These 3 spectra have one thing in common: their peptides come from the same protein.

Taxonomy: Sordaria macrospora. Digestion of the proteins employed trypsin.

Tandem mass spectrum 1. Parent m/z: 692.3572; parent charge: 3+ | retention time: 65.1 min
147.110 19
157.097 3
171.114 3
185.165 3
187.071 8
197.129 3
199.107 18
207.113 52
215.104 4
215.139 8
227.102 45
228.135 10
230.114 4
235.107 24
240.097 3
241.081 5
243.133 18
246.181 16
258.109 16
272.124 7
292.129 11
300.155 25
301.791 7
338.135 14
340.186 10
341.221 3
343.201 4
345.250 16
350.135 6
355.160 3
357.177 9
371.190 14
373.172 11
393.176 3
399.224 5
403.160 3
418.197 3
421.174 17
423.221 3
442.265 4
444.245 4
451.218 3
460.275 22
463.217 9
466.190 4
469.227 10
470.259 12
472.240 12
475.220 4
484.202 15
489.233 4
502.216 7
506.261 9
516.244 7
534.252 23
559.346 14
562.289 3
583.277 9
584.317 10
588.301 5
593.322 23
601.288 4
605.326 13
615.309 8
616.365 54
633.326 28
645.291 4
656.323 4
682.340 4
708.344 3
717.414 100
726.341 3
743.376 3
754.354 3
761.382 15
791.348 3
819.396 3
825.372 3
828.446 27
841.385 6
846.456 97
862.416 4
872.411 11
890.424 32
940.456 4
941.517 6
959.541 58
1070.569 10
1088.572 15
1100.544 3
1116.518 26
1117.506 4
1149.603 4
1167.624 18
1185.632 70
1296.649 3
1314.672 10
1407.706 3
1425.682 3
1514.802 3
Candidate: AYGELVQEPEIETGVDVVK - 99%
Matched peaks:
- 717.414: y7
- 846.456: y8
- 1185.632: y11
- 959.541: y9
- 616.365: y6
- 207.113: a2
- 227.102: int. EP
- 890.424: b8
- 633.326: b6
- 828.446: y8-18
- 1116.518: b10
- 300.155: int. GEL
- 235.107: b2
- 534.252: b5
- 593.322: y11^2
- 460.275: y4
- 1167.624: y11-18
- 243.133: int. EL
- 199.107: int. EP-28
- 421.174: b4
- 345.250: y3
- 258.109: int. QE
- 246.181: y2
- 484.202: int. QEPE
- 761.382: b7
- 1088.572: y10
- 371.190: int. GVDV
- 559.346: y5
- 605.326: a6
- 470.259: int. ELVQ
- 373.172: int. TGVD
- 872.411: b8-18
- 292.129: b3
- 1070.569: y10-18
- 228.135: int. VQ
- 1314.672: y12
- 340.186: int. PEI
- 469.227: int. EPEI
- 584.317: y11-18^2
- 463.217: int. YGEL
- 506.261: a5
- 357.177: int. VQE
- 615.309: b6-18
- 215.139: int. EL-28
- 187.071: int. GE
- 272.124: int. GVD
- 516.244: b5-18
- 350.135: int. YGE
- 399.224: int. GELV
- 230.114: int. QE-28
- 215.104: int. VD
- 442.265: y4-18
- 393.176: a4
- 355.160: int. QEP
- 403.160: b4-18
- 743.376: b7-18
- 240.097: int. QE-18
- 157.097: int. GV

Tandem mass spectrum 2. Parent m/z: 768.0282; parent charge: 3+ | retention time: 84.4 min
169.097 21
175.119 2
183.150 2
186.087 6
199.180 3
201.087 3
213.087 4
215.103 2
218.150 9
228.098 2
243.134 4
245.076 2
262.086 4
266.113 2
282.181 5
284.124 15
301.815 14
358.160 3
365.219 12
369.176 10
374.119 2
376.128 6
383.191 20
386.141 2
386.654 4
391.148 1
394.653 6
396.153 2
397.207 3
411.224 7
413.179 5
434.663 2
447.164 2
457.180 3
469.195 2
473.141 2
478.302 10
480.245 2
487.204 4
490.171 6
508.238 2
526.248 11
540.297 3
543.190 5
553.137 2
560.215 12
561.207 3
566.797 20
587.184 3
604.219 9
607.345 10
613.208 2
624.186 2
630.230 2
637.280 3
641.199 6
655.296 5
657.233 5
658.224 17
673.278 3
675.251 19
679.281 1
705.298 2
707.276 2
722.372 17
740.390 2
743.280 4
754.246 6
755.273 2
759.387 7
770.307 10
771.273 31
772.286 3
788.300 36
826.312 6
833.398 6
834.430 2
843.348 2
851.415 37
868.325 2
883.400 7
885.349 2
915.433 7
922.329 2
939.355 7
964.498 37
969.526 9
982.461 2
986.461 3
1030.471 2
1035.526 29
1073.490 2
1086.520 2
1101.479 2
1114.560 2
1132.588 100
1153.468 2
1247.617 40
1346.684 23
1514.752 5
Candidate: [+42.0106]-AANNM[+15.9949]NNPAVDPALEDELFAK - 99%
Matched peaks:
- 1132.588: y10
- 1247.617: y11
- 964.498: y8
- 851.415: y7
- 788.300: b7
- 771.273: b7-17
- 1035.526: y9
- 1346.684: y12
- 169.097: int. PA
- 383.191: int. PAVD
- 566.797: y10^2
- 722.372: y6
- 284.124: int. DPA
- 365.219: y3
- 560.215: b5
- 526.248: int. PALED
- 607.345: y5
- 478.302: y4
- 218.150: y2
- 411.224: int. PALE
- 939.355: b9-17
- 376.128: int. NNM[+15.9949]
- 833.398: y7-18
- 490.171: int. NNM[+15.9949]N
- 186.087: int. AN
- 413.179: b4
- 655.296: int. PALEDE
- 543.190: b5-17
- 657.233: b6-17
- 282.181: int. PAL
- 213.087: int. DP
- 262.086: int. NM[+15.9949]
- 487.204: int. LEDE
- 243.134: int. LE
- 358.160: int. LED
- 397.207: int. DPAL
- 885.349: b8
- 480.245: int. PAVDP
- 396.153: b4-17
- 374.119: int. EDE
- 1153.468: b11-17
- 215.103: int. VD
- 245.076: int. ED
- 868.325: b8-17
- 447.164: int. ANNM[+15.9949]

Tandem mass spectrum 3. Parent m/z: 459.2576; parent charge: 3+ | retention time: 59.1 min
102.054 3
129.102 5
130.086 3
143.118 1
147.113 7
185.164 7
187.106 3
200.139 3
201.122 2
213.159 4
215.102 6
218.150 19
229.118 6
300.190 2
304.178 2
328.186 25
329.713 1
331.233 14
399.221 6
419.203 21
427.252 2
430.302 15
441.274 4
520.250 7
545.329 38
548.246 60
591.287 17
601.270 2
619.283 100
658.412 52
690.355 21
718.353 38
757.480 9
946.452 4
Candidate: RFDEAVLDVIAK - 99%
Matched peaks:
- 619.283: b5
- 548.246: b4
- 658.412: y6
- 718.353: b6
- 545.329: y5
- 328.186: int. VLD
- 419.203: b3
- 690.355: a6
- 218.150: y2
- 591.287: a5
- 430.302: y4
- 331.233: y3
- 757.480: y7
- 147.113: y1
- 185.164: int. VL-28
- 520.250: a4
- 229.118: int. LD
- 215.102: int. DV
- 399.221: int. AVLD
- 129.102: y1-18
- 441.274: int. LDVI
- 213.159: int. VL
- 130.086: y1-17
- 200.139: y2-18
- 187.106: int. DV-28
- 102.054: immonium E
- 201.122: y2-17
- 304.178: b2
- 427.252: int. VLDV
- 601.270: b5-18
- 329.713: y6^2

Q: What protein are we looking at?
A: Isocitrate lyase (SMACR_04370, A0A8S8ZJP5).

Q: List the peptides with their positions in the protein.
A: AANNMNNPAVDPALEDELFAK (2-22), RFDEAVLDVIAK (316-327), AYGELVQEPEIETGVDVVK (493-511).

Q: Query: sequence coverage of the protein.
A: The peptides include 52 of the 548 residues of the protein (9%).